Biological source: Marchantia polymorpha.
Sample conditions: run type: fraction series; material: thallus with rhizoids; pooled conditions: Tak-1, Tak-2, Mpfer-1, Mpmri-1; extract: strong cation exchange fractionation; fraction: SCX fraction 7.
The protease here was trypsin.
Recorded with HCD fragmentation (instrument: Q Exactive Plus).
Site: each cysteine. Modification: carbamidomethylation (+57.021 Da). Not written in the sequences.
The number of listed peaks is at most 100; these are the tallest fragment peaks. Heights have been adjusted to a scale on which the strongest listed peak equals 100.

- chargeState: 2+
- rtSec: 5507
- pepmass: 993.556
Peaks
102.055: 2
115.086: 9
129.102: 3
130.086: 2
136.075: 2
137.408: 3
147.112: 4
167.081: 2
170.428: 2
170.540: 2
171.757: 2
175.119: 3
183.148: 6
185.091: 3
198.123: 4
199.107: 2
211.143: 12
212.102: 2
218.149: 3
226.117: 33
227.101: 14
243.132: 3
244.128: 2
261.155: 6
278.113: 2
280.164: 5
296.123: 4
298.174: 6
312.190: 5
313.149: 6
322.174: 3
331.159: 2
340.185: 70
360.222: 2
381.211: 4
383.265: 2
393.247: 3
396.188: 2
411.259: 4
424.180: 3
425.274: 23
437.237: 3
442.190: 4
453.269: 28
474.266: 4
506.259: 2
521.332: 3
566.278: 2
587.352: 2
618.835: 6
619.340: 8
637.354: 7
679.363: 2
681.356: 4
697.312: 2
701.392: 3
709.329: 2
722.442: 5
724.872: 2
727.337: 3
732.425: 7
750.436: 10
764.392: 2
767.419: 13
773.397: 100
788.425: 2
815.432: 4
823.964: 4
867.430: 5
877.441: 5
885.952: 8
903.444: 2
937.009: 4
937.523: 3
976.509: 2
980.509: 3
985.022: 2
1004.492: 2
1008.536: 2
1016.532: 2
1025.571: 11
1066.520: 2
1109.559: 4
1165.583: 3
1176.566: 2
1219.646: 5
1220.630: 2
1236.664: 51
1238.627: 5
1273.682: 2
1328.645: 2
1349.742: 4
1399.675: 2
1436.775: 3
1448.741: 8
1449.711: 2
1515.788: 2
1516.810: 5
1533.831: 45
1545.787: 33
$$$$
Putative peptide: LPEIPSIPNPLNNLNVNK - 0.99
Modified residues: none | Formula: C89H148N24O27 | Explained intensity: 57% | Cleavages seen: 15 of 17 | Protein's organism: Marchantia polymorpha | Neutral mass: 1985.097 Da | Stretches of unproven order: P8-N9, P10-L11
Peak annotations:
147.112	y(1)+
261.155	y(2)+
360.222	y(3)+
474.266	y(4)+
587.352	y(5)+
701.392	y(6)+
815.432	y(7)+
1025.571	y(9)+
1236.664	y(11)+
618.835	y(11)++
1349.742	y(12)+
1436.775	y(13)+
1533.831	y(14)+
767.419	y(14)++
823.964	y(15)++
937.009	y(17)++
211.143	b(2)+
340.185	b(3)+
453.269	b(4)+
637.354	b(6)+
750.436	b(7)+
129.102	y(1)-H2O+
130.086	y(1)-NH3+
244.128	y(2)-NH3+
1008.536	y(9)-NH3+
1219.646	y(11)-NH3+
1516.810	y(14)-NH3+
322.174	b(3)-H2O+
619.340	b(6)-H2O+
732.425	b(7)-H2O+
183.148	a(2)+
312.190	a(3)+
425.274	a(4)+
722.442	a(7)+
167.081	PS-H2O internal
185.091	PS internal
199.107	PE-CO internal
212.102	PN internal
227.101	PE internal
243.132	EI internal
280.164	IPS-H2O internal
298.174	IPS internal
411.259	IPSI internal
437.237	PEIP internal
102.055	immonium E
Probably co-isolated: ESPQPPLEELWSNVYAK (2+), giving y(2)+ 218.149, y(3)+ 381.211, b(4)+ 442.190, y(6)+ 681.356, y(7)+ 867.430, y(9)+ 1109.559, y(12)+ 1448.741, y(13)+ 1545.787